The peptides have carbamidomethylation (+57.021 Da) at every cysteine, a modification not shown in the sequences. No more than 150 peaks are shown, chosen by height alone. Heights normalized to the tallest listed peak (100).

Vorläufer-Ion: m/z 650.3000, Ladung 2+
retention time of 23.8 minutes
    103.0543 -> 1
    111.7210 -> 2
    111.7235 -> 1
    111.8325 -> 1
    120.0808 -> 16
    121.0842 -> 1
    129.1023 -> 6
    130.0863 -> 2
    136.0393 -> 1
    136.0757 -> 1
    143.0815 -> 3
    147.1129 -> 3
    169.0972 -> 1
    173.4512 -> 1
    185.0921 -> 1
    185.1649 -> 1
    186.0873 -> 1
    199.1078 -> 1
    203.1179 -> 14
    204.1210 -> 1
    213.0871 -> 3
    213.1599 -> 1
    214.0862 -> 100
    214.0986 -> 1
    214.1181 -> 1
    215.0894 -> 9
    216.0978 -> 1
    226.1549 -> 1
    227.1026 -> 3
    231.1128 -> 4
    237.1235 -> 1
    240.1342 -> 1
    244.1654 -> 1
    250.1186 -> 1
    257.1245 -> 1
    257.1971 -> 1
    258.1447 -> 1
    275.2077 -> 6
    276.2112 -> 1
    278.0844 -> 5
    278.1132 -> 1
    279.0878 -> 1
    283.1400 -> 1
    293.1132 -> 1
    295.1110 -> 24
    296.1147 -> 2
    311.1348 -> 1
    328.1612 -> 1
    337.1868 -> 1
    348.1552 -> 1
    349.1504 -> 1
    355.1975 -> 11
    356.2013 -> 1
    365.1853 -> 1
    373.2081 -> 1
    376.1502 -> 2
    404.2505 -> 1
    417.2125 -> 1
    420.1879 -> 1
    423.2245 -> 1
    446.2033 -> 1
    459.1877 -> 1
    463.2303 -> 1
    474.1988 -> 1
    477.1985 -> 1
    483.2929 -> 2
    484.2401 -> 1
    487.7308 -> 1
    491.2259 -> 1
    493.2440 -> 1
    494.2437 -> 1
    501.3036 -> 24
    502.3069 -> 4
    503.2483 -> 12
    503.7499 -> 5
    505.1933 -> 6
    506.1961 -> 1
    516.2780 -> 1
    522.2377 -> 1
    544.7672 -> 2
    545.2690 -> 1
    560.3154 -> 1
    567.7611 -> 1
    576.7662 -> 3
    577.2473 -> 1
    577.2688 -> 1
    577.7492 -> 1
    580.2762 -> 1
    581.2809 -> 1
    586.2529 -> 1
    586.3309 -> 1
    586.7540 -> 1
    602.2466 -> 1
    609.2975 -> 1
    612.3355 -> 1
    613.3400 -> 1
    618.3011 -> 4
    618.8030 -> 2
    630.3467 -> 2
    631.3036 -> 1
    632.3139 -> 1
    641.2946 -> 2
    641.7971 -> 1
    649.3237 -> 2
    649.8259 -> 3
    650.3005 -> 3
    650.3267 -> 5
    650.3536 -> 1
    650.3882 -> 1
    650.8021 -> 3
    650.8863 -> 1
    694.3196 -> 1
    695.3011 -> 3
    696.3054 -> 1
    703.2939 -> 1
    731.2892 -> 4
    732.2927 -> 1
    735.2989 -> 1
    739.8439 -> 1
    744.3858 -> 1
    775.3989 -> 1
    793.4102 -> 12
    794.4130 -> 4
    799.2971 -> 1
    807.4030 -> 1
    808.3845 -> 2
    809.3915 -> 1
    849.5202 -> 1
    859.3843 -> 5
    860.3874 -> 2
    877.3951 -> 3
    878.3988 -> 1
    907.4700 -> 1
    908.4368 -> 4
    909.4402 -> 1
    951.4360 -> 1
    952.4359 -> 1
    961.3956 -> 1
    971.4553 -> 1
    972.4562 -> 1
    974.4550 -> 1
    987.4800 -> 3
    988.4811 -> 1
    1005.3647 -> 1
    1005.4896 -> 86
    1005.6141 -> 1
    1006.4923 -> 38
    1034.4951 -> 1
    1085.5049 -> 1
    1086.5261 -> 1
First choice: FM[+15.9949]PDYEPEKK
Confidence: confident
Modifications: oxidation on M2; Formula: C59H86N12O19S; Calculated mass: 1298.5853 Da; Precursor mass error: +0.1 ppm; Intensity explained: 62%; Species: Sulfurospirillum multivorans; Neutral mass: 1298.585 Da
Fragment annotation: 120.0808 = imm(F), 121.0842 = imm(F) 13C, 129.1023 = y1-H2O, 130.0863 = y1-NH3, 136.0757 = imm(Y), 147.1129 = y1, 185.0921 = internal PD-CO, 199.1078 = internal EP-CO, 213.0871 = internal PD, 227.1026 = internal EP, 231.1128 = b2-CH4SO, 240.1342 = internal EK-H2O, 257.1971 = y2-H2O, 258.1447 = internal EK, 275.2077 = y2, 276.2112 = y2 13C, 293.1132 = internal YE, 295.1110 = b2, 296.1147 = b2 13C, 337.1868 = internal PEK-H2O, 355.1975 = internal PEK, 356.2013 = internal PEK 13C, 376.1502 = internal PDY, 404.2505 = y3, 483.2929 = y4-H2O, 484.2401 = internal EPEK, 494.2437 = y8-H2O^2+, 501.3036 = y4, 502.3069 = y4 13C, 503.2483 = y8^2+, 503.7499 = y8^2+ 13C, 505.1933 = internal PDYE, 506.1961 = internal PDYE 13C, 544.7672 = y9-CH4SO^2+, 545.2690 = y9-CH4SO^2+ 13C, 567.7611 = y9-H2O^2+, 576.7662 = y9^2+, 577.2473 = b9^2+, 577.2688 = y9^2+ 13C, 577.7492 = b9^2+ 13C, 602.2466 = internal PDYEP, 612.3355 = y5-H2O, 613.3400 = y5-H2O 13C, 618.3011 = parent-CH4SO^2+, 618.8030 = parent-CH4SO^2+ 13C, 630.3467 = y5, 641.2946 = parent-H2O^2+, 641.7971 = parent-H2O^2+ 13C, 650.3005 = parent^2+, 731.2892 = internal PDYEPE, 732.2927 = internal PDYEPE 13C, 735.2989 = b6-CH4SO, 775.3989 = y6-H2O, 793.4102 = y6, 794.4130 = y6 13C, 799.2971 = b6, 908.4368 = y7, 909.4402 = y7 13C, 961.3956 = b8-CH4SO, 987.4800 = y8-H2O, 988.4811 = y8-H2O 13C, 1005.4896 = y8, 1006.4923 = y8 13C
Another precursor seems to contribute: AAANYLNSQM[+15.9949]AK (2+), giving 143.0815 = b2, 214.1181 = b3, 328.1612 = b4, 365.1853 = y3, 491.2259 = b5, 493.2440 = y4, 580.2762 = y5, 694.3196 = y6, 807.4030 = y7

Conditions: The study covers Sulfurospirillum multivorans and Sulfurospirillum cavolei NBRC 109482. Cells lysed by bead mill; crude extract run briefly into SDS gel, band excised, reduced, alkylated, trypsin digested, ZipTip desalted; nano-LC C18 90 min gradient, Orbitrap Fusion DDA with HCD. Experimental condition: material: cells; extract: crude extract, short SDS gel cleanup. The proteins were cleaved with trypsin. Precursors were fragmented using HCD; instrument: Orbitrap Fusion.